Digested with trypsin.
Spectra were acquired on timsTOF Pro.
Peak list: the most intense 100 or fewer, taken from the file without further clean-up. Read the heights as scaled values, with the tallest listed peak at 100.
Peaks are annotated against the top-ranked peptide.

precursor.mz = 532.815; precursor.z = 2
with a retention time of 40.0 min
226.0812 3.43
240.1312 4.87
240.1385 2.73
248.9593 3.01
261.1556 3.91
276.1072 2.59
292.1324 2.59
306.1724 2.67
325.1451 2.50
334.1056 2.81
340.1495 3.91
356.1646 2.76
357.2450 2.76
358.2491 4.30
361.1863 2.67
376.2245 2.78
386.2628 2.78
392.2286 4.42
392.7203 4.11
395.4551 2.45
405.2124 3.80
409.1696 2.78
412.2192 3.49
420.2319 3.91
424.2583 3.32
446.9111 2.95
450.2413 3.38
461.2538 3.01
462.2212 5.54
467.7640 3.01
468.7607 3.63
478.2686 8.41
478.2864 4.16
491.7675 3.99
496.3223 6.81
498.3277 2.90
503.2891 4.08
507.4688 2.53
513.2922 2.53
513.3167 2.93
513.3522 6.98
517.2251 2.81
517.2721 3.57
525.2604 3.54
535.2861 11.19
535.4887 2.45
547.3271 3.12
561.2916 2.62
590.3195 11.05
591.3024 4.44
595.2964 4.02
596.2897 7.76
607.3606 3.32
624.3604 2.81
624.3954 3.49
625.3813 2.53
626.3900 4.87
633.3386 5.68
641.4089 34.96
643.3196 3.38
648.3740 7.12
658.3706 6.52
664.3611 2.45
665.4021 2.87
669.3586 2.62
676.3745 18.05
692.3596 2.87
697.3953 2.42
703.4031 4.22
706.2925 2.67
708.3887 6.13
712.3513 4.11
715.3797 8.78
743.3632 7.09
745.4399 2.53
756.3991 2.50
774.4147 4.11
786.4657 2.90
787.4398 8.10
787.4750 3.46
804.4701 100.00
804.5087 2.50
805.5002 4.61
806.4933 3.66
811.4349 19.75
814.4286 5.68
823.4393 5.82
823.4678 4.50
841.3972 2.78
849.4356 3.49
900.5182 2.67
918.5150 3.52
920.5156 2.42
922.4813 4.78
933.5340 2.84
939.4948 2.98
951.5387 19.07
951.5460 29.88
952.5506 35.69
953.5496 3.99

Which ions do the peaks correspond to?
357.2450 y3 +PIK; 513.3522 y4 +R; 641.4089 y5 +Q; 804.4701 y6 +Y; 951.5387 y7 +F; 261.1556 b2 +IF; 708.3887 b5 +YQR; 918.5150 b7 +PI; 496.3223 y4-NH3; 467.7640 y7-NH3(2+); 787.4398 b6-H2O; 900.5182 b7-H2O; 595.2964 internal-FYQR

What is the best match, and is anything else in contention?
IFYQRPIK (confidence 99%)

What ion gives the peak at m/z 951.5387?
Assignment for m/z 951.5387: y7, i.e. the last 7 residues (FYQRPIK), charge 1+.

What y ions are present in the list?
y3, y4, y5, y6 and y7.

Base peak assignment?
m/z 804.4701 is labelled y6, which refers to the last 6 residues (YQRPIK), charge 1+.